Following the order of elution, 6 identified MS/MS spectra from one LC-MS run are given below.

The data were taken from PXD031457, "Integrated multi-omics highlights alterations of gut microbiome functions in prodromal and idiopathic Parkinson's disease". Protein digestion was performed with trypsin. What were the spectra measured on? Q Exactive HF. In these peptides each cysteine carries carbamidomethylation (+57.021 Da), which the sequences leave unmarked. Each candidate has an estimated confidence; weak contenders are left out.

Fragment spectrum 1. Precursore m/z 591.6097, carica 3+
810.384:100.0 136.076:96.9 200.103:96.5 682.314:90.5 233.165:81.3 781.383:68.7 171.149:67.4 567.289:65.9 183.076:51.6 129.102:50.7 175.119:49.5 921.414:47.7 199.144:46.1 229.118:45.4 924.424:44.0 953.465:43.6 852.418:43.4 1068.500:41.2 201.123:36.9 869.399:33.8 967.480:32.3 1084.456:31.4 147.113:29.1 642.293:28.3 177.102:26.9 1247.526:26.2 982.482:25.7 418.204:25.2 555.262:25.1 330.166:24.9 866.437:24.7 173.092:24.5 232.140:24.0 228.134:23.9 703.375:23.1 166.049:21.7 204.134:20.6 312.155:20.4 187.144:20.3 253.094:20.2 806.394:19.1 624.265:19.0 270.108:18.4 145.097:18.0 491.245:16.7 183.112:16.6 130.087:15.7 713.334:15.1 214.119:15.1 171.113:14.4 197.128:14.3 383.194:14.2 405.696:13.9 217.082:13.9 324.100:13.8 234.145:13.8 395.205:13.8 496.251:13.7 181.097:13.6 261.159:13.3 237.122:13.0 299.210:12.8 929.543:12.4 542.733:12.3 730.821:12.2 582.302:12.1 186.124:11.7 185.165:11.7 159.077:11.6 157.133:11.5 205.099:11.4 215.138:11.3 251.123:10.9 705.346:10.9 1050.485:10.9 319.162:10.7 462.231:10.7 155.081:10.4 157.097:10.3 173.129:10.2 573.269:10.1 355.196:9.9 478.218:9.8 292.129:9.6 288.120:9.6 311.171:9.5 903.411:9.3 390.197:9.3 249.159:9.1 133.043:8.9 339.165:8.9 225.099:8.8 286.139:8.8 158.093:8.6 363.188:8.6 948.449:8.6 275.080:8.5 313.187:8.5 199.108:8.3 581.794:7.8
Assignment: AQLGGVYCNPASHGEGR 99%
Peak assignments:
ion	m/z
immonium C(cam)	133.043
immonium Y	136.076
y(1)-NH3+	158.093
y(1)+	175.119
y(3)++	181.097
b(2)-NH3+	183.076
b(2)+	200.103
GGV internal	214.119
LGG internal	228.134
y(2)+	232.140
b(3)+	313.187
y(8)++	405.696
y(4)+	418.204
y(10)++	542.733
y(5)+	555.262
y(11)++	624.265
y(6)+	642.293
y(7)+	713.334
y(14)++	730.821
y(8)+	810.384
y(9)+	924.424
y(10)+	1084.456
y(11)+	1247.526
Probable second peptide in the scan: VVISYQTADGK, charge 2, m/z 590.81; its peaks: y(1)+ 147.113, b(2)+ 199.144, y(2)+ 204.134, y(3)+ 319.162, y(4)+ 390.197, y(5)+ 491.245, y(8)+ 869.399, y(9)+ 982.482

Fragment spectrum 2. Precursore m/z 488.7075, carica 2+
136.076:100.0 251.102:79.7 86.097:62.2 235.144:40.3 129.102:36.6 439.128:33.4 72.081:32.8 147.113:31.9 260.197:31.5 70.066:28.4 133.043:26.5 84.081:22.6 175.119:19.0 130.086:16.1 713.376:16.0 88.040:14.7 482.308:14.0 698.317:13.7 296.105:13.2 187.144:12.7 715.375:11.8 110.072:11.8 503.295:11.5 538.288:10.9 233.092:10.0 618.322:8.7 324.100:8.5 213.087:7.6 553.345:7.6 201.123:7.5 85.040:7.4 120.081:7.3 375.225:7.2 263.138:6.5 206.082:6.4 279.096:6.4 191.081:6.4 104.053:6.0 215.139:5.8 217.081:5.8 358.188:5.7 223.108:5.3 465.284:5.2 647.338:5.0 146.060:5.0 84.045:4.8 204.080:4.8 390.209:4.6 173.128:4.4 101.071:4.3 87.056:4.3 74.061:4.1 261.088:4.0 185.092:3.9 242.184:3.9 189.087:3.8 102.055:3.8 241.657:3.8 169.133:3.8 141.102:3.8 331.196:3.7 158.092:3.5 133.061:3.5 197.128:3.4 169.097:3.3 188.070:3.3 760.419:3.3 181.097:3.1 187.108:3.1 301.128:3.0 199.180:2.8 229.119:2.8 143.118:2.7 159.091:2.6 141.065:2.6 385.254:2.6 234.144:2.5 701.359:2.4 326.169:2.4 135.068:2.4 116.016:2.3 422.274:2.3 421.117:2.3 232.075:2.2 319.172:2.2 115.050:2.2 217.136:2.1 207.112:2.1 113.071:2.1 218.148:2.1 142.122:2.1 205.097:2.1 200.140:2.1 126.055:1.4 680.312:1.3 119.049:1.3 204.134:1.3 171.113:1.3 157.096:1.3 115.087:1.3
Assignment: DYCYDLK 95%
Peak assignments:
ion	m/z
immonium K-NH3	84.081
immonium L/I	86.097
a(1)+	88.040
y(1)-H2O+	129.102
y(1)-NH3+	130.086
immonium C(cam)	133.043
immonium Y	136.076
y(1)+	147.113
DL-CO internal	201.123
DL internal	229.119
y(2)-H2O+	242.184
a(2)+	251.102
y(2)+	260.197
b(2)-H2O+	261.088
b(2)+	279.096
YC-CO internal	296.105
YC internal	324.100
y(3)+	375.225
b(3)-H2O+	421.117
b(3)+	439.128
y(4)+	538.288
y(5)-H2O+	680.312
y(5)+	698.317

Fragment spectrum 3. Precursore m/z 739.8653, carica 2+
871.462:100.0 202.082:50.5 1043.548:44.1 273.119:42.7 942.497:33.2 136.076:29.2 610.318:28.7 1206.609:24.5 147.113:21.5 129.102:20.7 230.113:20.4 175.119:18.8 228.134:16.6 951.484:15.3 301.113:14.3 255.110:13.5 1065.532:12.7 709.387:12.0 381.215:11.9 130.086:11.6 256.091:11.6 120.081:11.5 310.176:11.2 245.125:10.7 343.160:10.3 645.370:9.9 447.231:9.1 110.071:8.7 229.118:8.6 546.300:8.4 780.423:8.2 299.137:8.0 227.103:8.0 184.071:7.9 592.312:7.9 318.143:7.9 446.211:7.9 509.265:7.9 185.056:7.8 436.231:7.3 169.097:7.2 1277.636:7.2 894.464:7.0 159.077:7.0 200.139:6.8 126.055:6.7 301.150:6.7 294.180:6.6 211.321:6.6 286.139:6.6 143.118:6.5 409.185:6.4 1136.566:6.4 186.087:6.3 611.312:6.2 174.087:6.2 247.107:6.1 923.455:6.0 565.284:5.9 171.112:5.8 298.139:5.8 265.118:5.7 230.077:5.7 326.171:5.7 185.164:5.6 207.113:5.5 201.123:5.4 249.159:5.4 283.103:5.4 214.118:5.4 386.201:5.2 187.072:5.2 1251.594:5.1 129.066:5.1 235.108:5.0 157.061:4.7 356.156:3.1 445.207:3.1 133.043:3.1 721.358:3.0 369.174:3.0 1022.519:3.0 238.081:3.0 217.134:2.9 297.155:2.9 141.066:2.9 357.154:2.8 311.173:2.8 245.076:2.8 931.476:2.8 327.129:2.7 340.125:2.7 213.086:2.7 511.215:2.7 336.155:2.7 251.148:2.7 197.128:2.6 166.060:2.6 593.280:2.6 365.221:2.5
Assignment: NSAYTAPEVVGNTR 99%
Peak assignments:
ion	m/z
immonium Y	136.076
SA-H2O internal	141.066
SA internal	159.077
AP internal	169.097
a(2)+	174.087
y(1)+	175.119
b(2)-H2O+	184.071
b(2)-NH3+	185.056
EV-CO internal	201.123
b(2)+	202.082
AY-CO internal	207.113
PE internal	227.103
EV internal	229.118
AY internal	235.108
a(3)+	245.125
YT-H2O internal	247.107
b(3)-H2O+	255.110
b(3)-NH3+	256.091
YT internal	265.118
b(3)+	273.119
APE internal	298.139
AYT-H2O internal	318.143
PEV internal	326.171
AYT internal	336.155
y(8)++	436.231
y(4)+	447.231
y(5)+	546.300
y(6)+	645.370
y(8)+	871.462
y(9)+	942.497
y(10)+	1043.548
y(11)+	1206.609
y(12)+	1277.636

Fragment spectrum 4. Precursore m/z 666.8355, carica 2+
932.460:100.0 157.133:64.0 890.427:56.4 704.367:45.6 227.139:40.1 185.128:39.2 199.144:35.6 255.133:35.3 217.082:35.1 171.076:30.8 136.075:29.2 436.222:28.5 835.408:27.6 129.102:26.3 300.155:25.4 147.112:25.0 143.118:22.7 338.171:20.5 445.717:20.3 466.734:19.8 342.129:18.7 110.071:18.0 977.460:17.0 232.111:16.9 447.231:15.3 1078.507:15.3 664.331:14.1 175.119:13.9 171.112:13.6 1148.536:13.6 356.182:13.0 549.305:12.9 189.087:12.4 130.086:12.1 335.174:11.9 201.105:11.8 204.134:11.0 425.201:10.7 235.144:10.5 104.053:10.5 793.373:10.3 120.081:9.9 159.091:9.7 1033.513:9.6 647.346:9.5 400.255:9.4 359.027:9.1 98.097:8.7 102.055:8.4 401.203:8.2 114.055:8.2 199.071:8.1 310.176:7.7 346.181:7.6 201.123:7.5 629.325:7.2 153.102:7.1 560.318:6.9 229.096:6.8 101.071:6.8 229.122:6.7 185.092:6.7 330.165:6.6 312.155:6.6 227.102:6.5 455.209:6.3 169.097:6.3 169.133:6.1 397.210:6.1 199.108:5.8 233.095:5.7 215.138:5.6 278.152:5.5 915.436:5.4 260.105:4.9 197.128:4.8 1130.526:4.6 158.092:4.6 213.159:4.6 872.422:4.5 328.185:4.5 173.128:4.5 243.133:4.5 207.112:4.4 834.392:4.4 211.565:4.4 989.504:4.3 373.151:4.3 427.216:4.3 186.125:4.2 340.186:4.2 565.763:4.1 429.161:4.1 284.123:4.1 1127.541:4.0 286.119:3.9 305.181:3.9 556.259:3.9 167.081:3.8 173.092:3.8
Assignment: ALDTPMGSITGGGR 99%
Peak assignments:
ion	m/z
immonium M	104.053
a(2)+	157.133
y(1)-NH3+	158.092
y(1)+	175.119
b(2)+	185.128
PMG internal	286.119
b(3)+	300.155
LDT-H2O internal	312.155
LDT internal	330.165
y(4)+	346.181
PMGS internal	373.151
b(4)+	401.203
LDTP internal	427.216
y(5)+	447.231
y(10)++	466.734
y(6)+	560.318
y(12)-H2O++	565.763
y(7)+	647.346
y(8)+	704.367
y(9)+	835.408
y(10)-NH3+	915.436
y(10)+	932.460
y(11)+	1033.513
y(12)-H2O+	1130.526
y(12)+	1148.536

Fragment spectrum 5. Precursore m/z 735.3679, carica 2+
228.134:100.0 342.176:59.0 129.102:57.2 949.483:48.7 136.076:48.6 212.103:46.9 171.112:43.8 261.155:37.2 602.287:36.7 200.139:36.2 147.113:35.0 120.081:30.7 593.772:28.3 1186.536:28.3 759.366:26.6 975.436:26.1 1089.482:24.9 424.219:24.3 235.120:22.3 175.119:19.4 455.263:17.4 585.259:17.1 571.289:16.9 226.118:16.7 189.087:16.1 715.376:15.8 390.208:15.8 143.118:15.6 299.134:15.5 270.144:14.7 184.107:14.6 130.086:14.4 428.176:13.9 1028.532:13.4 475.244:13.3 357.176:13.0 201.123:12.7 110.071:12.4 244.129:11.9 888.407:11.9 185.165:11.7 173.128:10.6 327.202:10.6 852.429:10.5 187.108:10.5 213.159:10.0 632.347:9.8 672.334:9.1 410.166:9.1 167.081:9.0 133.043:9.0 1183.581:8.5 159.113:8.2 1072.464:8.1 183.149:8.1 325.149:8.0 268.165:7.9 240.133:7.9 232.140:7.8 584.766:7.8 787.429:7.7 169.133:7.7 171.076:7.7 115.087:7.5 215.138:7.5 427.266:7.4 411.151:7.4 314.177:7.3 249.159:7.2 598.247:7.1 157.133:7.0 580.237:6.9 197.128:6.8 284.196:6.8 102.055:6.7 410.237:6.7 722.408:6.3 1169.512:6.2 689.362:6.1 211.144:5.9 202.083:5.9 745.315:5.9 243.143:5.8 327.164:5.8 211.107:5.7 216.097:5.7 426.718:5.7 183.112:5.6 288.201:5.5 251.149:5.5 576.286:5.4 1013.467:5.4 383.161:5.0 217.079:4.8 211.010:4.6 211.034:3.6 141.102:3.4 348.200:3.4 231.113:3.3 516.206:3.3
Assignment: IGLPNSESTFYNK 99%
Peak assignments:
ion	m/z
immonium E	102.055
immonium F	120.081
y(1)-H2O+	129.102
y(1)-NH3+	130.086
immonium Y	136.076
a(2)+	143.118
y(1)+	147.113
b(2)+	171.112
y(2)-H2O+	243.143
y(2)-NH3+	244.129
y(2)+	261.155
GLP internal	268.165
b(3)+	284.196
PNS internal	299.134
y(3)+	424.219
PNSE internal	428.176
y(4)+	571.289
y(10)-H2O++	584.766
y(10)-NH3++	585.259
y(10)++	593.772
y(5)+	672.334
y(6)+	759.366
y(7)+	888.407
y(8)+	975.436
y(9)-NH3+	1072.464
y(9)+	1089.482
y(10)-NH3+	1169.512
y(10)+	1186.536

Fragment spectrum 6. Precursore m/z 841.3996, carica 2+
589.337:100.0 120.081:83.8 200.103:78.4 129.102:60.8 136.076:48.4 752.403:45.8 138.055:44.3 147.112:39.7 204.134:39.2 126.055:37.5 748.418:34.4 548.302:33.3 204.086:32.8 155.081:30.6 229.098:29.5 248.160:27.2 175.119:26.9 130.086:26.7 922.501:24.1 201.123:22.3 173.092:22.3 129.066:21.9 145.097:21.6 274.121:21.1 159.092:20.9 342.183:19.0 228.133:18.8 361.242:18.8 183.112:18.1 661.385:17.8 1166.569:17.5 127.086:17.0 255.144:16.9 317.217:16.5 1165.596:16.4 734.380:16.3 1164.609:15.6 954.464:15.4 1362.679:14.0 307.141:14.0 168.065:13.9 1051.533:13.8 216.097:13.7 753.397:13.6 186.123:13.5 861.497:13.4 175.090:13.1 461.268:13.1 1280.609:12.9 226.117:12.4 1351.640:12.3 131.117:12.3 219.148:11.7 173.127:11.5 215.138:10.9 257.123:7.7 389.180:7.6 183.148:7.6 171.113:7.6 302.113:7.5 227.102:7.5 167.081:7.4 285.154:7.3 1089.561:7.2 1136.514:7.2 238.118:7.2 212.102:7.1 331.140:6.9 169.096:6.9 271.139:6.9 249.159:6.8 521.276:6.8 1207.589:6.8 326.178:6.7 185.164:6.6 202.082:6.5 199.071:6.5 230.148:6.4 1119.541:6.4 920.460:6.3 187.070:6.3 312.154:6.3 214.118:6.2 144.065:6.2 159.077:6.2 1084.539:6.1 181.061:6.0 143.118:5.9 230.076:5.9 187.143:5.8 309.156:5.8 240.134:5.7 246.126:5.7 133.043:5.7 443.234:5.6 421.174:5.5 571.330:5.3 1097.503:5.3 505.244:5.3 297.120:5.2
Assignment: GAAMANDEGIYPMITK 99%
Peak assignments:
ion	m/z
b(2)+	129.066
y(1)-H2O+	129.102
y(1)-NH3+	130.086
immonium Y	136.076
y(1)+	147.112
b(3)+	200.103
y(2)-H2O+	230.148
y(2)+	248.160
AAM internal	274.121
b(4)+	331.140
PMI internal	342.183
y(3)+	361.242
IYPM internal	505.244
y(5)-H2O+	571.330
y(5)+	589.337
y(6)-H2O+	734.380
y(6)+	752.403
y(8)+	922.501
y(9)+	1051.533
y(10)+	1166.569
y(11)+	1280.609
y(12)+	1351.640